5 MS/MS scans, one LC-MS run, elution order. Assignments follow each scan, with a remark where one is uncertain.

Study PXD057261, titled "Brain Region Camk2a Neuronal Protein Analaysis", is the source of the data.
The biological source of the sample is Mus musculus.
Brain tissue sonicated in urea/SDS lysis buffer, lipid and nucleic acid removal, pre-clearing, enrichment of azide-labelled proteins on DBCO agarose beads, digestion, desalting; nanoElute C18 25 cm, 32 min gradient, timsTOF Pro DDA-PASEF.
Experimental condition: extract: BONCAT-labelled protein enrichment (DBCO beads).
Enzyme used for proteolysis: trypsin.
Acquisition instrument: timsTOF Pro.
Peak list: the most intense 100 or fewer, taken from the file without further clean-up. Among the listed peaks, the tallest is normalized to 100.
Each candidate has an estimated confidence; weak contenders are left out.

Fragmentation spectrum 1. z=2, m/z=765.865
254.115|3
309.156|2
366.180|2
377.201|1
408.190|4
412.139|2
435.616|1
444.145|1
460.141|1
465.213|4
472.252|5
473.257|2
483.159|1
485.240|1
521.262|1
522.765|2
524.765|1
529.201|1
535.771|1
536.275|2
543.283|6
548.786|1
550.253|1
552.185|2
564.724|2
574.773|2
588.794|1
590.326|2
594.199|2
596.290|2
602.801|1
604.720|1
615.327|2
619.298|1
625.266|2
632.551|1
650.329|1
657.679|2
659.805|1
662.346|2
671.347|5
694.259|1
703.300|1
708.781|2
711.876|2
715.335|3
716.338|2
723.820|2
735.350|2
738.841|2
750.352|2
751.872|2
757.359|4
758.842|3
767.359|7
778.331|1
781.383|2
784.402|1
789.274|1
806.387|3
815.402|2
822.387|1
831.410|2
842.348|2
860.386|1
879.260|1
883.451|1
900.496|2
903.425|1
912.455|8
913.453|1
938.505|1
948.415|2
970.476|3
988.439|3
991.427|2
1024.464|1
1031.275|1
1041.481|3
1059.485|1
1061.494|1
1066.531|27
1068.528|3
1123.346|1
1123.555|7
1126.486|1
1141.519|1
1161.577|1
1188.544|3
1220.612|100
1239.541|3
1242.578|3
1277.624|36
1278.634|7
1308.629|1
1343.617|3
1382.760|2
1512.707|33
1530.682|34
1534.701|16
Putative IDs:
- [+27.9949]-GPAGPGPGPGSGAAPEAR (prob. 85%)
Fragment assignments: b3 at 254.115; internal GPGP at 309.156; b5 at 408.190; b6 at 465.213; y4 at 472.252; y4+i at 473.257; y11^2 at 485.240; y12-18^2 at 524.765; y5 at 543.283; y7 at 671.347; prec-17^2 at 757.359; y9 at 815.402; b11 at 860.386; y10 at 912.455; y10+i at 913.453; b13 at 988.439; b14-18 at 1041.481; b14 at 1059.485; y12 at 1066.531; y13 at 1123.555; y14 at 1220.612; y15 at 1277.624; y15+i at 1278.634

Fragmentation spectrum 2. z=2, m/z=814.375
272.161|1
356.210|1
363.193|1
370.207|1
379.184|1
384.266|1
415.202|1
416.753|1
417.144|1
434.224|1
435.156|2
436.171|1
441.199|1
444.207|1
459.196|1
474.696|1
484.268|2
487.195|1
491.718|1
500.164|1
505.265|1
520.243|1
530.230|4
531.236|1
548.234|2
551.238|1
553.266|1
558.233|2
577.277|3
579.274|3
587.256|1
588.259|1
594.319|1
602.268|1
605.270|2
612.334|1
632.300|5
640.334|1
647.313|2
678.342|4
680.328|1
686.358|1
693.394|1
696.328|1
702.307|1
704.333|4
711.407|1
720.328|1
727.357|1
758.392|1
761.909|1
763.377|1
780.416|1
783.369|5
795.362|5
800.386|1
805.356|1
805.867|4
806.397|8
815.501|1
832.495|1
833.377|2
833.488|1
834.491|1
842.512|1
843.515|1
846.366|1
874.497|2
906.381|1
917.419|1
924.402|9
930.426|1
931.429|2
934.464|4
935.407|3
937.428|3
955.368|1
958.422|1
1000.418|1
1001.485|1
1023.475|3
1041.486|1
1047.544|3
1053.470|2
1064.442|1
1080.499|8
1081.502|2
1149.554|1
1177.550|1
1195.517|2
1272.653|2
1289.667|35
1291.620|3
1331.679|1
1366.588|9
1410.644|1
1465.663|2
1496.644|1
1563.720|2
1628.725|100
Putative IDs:
- AM[+15.9949]DTLGVEYGDK[+27.9949]ER (prob. 90%)
Fragment assignments: internal TLG at 272.161; b4-18 at 417.144; b4 at 435.156; a5 at 520.243; b5-18 at 530.230; b5-18+i at 531.236; b5 at 548.234; b6-18 at 587.256; b6-18+i at 588.259; b6 at 605.270; y5 at 632.300; b7-64 at 640.334; y12-18^2 at 696.328; b7 at 704.333; y6 at 795.362; prec-18^2 at 805.356; prec-17^2 at 805.867; b8 at 833.377; y7-18 at 906.381; y7 at 924.402; y8 at 1023.475; b10 at 1053.470; y9 at 1080.499; y9+i at 1081.502

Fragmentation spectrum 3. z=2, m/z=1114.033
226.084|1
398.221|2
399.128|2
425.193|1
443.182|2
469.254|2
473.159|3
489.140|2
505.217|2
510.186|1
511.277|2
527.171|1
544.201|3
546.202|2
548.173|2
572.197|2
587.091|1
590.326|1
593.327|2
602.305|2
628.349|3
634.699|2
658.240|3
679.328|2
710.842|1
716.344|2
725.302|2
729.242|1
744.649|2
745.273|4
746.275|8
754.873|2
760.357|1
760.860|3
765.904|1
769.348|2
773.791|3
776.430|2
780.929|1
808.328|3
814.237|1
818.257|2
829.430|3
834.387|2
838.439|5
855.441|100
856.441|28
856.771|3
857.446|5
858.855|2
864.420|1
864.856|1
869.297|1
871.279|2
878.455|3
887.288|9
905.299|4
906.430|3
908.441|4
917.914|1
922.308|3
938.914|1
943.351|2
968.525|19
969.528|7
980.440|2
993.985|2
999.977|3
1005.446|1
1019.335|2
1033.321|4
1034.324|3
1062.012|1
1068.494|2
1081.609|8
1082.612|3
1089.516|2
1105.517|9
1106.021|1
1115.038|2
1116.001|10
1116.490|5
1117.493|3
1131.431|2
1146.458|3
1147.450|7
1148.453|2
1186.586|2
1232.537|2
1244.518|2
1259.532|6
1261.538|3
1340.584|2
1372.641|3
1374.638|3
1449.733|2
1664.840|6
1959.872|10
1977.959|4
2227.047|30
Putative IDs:
- [+27.9949]-NTNDANSC[+57.0215]QIIIPQNQVNR (prob. 40%)
Fragment assignments: b2-18 at 226.084; b4 at 473.159; b5-17 at 527.171; b5 at 544.201; b6 at 658.240; b7 at 745.273; y7 at 855.441; y7+i at 856.441; y7+2i at 857.446; b8-18 at 887.288; b8 at 905.299; y8 at 968.525; y8+i at 969.528; y9 at 1081.609; y9+i at 1082.612; prec-17^2 at 1105.517; prec-17^2+i at 1106.021; b10 at 1146.458; b11 at 1259.532; prec at 2227.047

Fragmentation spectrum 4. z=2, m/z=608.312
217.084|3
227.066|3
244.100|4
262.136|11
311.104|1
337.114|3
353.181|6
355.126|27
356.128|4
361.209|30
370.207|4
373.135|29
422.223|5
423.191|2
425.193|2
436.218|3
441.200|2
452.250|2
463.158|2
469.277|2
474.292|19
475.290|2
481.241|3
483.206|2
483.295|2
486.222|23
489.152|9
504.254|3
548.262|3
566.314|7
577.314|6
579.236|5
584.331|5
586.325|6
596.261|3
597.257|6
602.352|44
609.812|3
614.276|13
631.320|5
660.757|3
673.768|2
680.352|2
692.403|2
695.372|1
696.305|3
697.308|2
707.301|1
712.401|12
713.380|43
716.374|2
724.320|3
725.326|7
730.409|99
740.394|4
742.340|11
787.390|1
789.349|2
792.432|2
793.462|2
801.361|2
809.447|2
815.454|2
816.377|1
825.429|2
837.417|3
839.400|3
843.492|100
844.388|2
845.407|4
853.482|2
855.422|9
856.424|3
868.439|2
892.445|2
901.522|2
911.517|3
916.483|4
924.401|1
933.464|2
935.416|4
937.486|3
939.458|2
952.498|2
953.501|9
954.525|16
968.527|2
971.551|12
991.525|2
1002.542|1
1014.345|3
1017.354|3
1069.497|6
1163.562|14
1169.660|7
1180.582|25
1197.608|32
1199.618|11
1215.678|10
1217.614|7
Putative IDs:
- [+27.9949]-DTQLQQIVDK (prob. 85%)
Fragment assignments: a2 at 217.084; b2-18 at 227.066; y2 at 262.136; b3-18 at 355.126; b3-18+i at 356.128; y3 at 361.209; internal QLQ at 370.207; b3 at 373.135; internal QQIV at 469.277; y4 at 474.292; internal LQQI at 483.295; b4 at 486.222; y5-18 at 584.331; b5-18 at 596.261; b5-17 at 597.257; y5 at 602.352; b5 at 614.276; y6-18 at 712.401; y6-17 at 713.380; b6-18 at 724.320; y6 at 730.409; b6 at 742.340; b7-18 at 837.417; y7 at 843.492; b7 at 855.422; b7+i at 856.424; y8-17 at 954.525; y8 at 971.551

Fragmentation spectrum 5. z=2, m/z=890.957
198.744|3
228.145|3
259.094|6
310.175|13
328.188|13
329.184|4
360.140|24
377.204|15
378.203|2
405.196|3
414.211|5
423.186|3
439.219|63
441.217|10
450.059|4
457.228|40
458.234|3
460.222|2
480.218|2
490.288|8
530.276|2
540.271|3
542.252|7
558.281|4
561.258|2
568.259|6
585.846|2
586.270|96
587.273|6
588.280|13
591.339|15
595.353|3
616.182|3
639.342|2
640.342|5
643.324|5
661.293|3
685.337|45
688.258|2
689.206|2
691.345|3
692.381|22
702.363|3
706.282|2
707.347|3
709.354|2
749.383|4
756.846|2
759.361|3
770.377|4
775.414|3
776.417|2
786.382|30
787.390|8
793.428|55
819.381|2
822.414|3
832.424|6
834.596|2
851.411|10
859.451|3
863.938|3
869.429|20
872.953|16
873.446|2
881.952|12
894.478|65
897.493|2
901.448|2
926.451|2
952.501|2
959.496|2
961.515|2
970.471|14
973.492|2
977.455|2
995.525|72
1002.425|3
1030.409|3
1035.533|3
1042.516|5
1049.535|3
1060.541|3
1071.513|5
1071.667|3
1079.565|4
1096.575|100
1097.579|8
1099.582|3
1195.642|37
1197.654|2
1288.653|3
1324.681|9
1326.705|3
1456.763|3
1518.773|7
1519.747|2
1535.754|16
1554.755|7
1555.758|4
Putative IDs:
- [+27.9949]-VVTEEVTTTTTTITEK (prob. 90%)
Fragment assignments: internal EE at 259.094; b3-18 at 310.175; b3 at 328.188; internal TEE at 360.140; y3 at 377.204; internal TTTT at 405.196; b4-18 at 439.219; b4 at 457.228; b4+i at 458.234; y4 at 490.288; y10-17^2 at 540.271; b5-18 at 568.259; b5 at 586.270; b5+i at 587.273; y5 at 591.339; b6 at 685.337; y6 at 692.381; y7-18 at 775.414; y7-18+i at 776.417; b7 at 786.382; b7+i at 787.390; y7 at 793.428; b8-18 at 869.429; prec-18^2 at 881.952; y8 at 894.478; b9-18 at 970.471; y9 at 995.525; b10-18 at 1071.513; y10 at 1096.575; y10+i at 1097.579; y11 at 1195.642; y12 at 1324.681; y14 at 1554.755; y14+i at 1555.758